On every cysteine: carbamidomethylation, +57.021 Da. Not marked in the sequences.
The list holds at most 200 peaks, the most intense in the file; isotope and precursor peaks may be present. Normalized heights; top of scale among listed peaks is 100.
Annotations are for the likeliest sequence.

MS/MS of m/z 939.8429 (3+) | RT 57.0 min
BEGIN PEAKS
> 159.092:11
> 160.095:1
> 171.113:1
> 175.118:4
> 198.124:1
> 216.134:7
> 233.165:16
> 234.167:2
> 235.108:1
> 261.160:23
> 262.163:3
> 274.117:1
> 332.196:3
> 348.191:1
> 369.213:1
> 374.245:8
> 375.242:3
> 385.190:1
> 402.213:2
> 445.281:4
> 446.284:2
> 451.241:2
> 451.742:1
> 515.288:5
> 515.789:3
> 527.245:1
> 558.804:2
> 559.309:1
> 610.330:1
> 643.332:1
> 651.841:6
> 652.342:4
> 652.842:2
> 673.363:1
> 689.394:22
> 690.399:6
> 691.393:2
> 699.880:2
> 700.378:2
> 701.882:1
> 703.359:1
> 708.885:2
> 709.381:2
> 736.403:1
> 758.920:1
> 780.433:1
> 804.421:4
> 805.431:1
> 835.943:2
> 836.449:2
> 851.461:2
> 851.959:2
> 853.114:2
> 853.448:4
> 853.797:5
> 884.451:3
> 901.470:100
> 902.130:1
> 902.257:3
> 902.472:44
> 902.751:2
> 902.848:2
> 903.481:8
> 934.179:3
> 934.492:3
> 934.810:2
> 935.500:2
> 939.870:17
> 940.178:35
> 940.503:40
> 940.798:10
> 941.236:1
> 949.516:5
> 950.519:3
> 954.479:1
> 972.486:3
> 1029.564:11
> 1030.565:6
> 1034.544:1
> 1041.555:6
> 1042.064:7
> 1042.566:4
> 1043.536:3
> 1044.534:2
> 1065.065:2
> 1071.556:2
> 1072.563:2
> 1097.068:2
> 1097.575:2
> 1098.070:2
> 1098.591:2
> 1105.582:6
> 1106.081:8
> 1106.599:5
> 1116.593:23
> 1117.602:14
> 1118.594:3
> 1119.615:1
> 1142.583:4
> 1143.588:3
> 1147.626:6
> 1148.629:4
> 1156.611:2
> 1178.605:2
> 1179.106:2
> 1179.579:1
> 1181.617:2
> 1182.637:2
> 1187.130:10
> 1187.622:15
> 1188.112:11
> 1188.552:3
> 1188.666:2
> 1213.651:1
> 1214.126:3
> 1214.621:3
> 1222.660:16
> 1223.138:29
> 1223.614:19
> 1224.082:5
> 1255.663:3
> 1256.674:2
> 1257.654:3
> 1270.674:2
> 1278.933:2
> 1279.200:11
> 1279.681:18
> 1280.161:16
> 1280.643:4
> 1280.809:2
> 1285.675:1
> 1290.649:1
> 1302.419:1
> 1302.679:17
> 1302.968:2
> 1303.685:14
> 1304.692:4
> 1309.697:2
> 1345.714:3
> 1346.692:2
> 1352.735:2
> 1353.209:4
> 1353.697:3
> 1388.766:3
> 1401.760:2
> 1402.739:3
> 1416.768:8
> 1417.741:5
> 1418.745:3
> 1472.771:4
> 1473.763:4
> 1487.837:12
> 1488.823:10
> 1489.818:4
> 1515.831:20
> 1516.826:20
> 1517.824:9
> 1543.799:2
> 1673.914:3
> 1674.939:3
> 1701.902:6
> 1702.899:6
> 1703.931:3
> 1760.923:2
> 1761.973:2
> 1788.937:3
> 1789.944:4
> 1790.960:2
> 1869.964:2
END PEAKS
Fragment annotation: 175.118 -> y1 +R, 375.242 -> y3 +SI, 689.394 -> y6 +SNL, 804.421 -> y7 +D, 901.470 -> y8 +P, 451.241 -> y8++, 1029.564 -> y9 +K, 515.288 -> y9++, 1116.593 -> y10 +S, 558.804 -> y10++, 1302.679 -> y11 +W, 651.841 -> y11++, 1401.760 -> y12 +V, 1472.771 -> y13 +A, 835.943 -> y15++ +PT, 1041.555 -> y19++, 1105.582 -> y20++ +Q, 1187.130 -> y21++ +Y, 1222.660 -> y22++ +A, 1279.200 -> y23++ +I, 1352.735 -> y24++ +F, 261.160 -> b2 +LF, 374.245 -> b3 +I, 445.281 -> b4 +A, 736.403 -> b6 +YQ, 949.516 -> b8 +GR, 1147.626 -> b10 +PT, 1345.714 -> b12 +PT, 673.363 -> b12++, 1416.768 -> b13 +A, 708.885 -> b13++, 1515.831 -> b14 +V, 1701.902 -> b15 +W, 851.461 -> b15++, 1788.937 -> b16 +S, 1065.065 -> b19++ +KPD, 884.451 -> y8-NH3, 1285.675 -> y11-NH3, 643.332 -> y11-NH3++, 1097.068 -> y20-NH3++, 1178.605 -> y21-NH3++, 1214.126 -> y22-NH3++, 1270.674 -> y23-NH3++, 699.880 -> b13-H2O++, 700.378 -> b13-NH3++, 1156.611 -> b21-H2O++, 1213.651 -> b22-NH3++, 233.165 -> a2, 1388.766 -> a13, 1487.837 -> a14, 1673.914 -> a15, 934.179 -> precursor-NH3+++, 171.113 -> int(AV), 198.124 -> int(SK-H2O), 216.134 -> int(SK), 235.108 -> int(AY), 274.117 -> int(WS), 332.196 -> int(FIA), 348.191 -> int(IAY), 369.213 -> int(PTAV), 402.213 -> int(WSK), 527.245 -> int(PDSNL), 159.092 -> imm W, 160.095 -> imm W isotope, 234.167 -> a2 isotope, 262.163 -> b2 isotope, 446.284 -> b4 isotope, 451.742 -> y8++ isotope, 515.789 -> y9++ isotope, 559.309 -> y10++ isotope, 652.342 -> y11++ isotope, 652.842 -> y11++ 2nd isotope, 690.399 -> y6 isotope, 709.381 -> b13++ isotope, 805.431 -> y7 isotope, 836.449 -> y15++ isotope, 851.959 -> b15++ isotope, 902.472 -> y8 isotope, 903.481 -> y8 2nd isotope, 950.519 -> b8 isotope, 1030.565 -> y9 isotope, 1042.064 -> y19++ isotope, 1042.566 -> y19++ 2nd isotope, 1097.575 -> y20-NH3++ isotope, 1098.070 -> y20-NH3++ 2nd isotope, 1106.081 -> y20++ isotope, 1117.602 -> y10 isotope, 1148.629 -> b10 isotope, 1179.106 -> y21-NH3++ isotope, 1187.622 -> y21++ isotope, 1214.621 -> y22-NH3++ isotope, 1303.685 -> y11 isotope, 1304.692 -> y11 2nd isotope, 1473.763 -> y13 isotope, 1516.826 -> b14 isotope, 1517.824 -> b14 2nd isotope, 1702.899 -> b15 isotope, 1789.944 -> b16 isotope, 1790.960 -> b16 2nd isotope
Match: LFIAYQGRPTPTAVWSKPDSNLSIR
P(correct): 99%
Modified residues: none; Formula: C129H201N35O36; Calculated monoisotopic mass: 2816.4973 Da; Error: +3.4 ppm; Matched intensity: 65%; Bond coverage: 18 of 24; Taxon: Mus musculus

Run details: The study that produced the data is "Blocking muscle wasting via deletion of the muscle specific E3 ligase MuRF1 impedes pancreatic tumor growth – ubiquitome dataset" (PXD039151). The sample originates from Mus musculus. Tibialis anterior muscles pooled per group (3-6 mice), proteins extracted and trypsin digested, diGly (K-ε-GG) peptides enriched with the PTMScan Ubiquitin Remnant Motif kit, LC-MS/MS on Orbitrap Fusion Lumos. Experimental condition: material: tibialis anterior muscle (pooled); extract: diGly (K-ε-GG) ubiquitin remnant peptide enrichment. Digestion protease: trypsin. The measurements used Orbitrap Fusion Lumos as the mass spectrometer and HCD for fragmentation.